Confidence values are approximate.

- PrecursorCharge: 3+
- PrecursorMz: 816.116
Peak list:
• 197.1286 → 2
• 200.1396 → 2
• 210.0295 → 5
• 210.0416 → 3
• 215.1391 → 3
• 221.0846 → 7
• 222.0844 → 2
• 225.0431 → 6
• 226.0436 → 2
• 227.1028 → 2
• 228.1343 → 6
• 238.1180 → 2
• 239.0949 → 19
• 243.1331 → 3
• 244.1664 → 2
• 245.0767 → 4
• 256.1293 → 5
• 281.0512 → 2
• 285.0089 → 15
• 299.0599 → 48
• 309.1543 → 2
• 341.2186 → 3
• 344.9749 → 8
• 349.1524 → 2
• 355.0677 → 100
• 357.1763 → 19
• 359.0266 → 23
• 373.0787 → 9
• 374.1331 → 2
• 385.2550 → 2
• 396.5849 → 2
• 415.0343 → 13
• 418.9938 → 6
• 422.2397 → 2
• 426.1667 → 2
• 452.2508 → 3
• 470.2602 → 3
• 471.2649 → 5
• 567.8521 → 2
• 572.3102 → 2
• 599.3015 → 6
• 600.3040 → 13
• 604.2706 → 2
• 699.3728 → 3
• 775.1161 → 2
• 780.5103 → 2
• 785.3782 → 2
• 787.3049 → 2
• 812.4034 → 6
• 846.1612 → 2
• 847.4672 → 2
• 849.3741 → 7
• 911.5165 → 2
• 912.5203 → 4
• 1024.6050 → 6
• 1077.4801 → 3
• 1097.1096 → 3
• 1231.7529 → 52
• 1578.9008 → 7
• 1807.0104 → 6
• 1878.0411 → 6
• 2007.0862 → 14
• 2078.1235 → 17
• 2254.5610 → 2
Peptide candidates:
1. GPTLAEALDAFEPPEKPIGKPLR (99%)
Mods: none
Formula: C112H180N28O33
Matched intensity: 25%
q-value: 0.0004
Order taken from the database: G1-T3, A10-E12, P14-K16, P17-K20, P21-R23
Assigned peaks: 228.1343 (a3), 238.1180 (b3-H2O), 256.1293 (b3), 385.2550 (y3), 422.2397 (b5-H2O), 452.2508 (int. PPEK), 567.8521 (y10²⁺), 780.5103 (y7), 847.4672 (y15²⁺), 1231.7529 (y11), 1578.9008 (y14), 1807.0104 (y16), 1878.0411 (y17), 2007.0862 (y18), 2078.1235 (y19)

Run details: organism=Nitrososphaera viennensis EN76. Sample details: strain: EN76; material: membrane fraction; medium: freshwater medium with ammonium chloride and pyruvate; setting: continuous bioreactor culture; extract: n-dodecyl-beta-D-maltoside solubilised membrane proteins, gel bands. The peptides result from digestion with trypsin. Instrument used: Q Exactive HF. The software merged each recognised isotope cluster into one peak at charge 1.